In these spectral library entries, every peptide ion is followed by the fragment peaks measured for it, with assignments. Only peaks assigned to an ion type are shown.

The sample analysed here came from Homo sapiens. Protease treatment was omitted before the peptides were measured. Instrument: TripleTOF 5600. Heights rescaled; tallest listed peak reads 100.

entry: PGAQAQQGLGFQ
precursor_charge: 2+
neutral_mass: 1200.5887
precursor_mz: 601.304
productMz: [120.081, 130.049, 147.077, 226.118, 294.143, 337.152, 351.161, 354.172, 425.211, 521.268, 536.252, 553.270, 592.297, 681.329, 721.335, 738.360, 851.444, 908.455, 1055.518]
rel_int: [74, 35, 100, 31, 42, 22, 32, 33, 18, 27, 15, 22, 28, 43, 19, 21, 37, 14, 30]
label: ["imm(F)", "y1-NH3", "y1", "b3", "y2", "b4-NH3", "y3", "b4", "b5", "y5", "b6-NH3", "b6", "parent-H2O++", "b7", "b8-NH3", "b8", "b9", "b10", "b11"]
Reliability: very high, 99%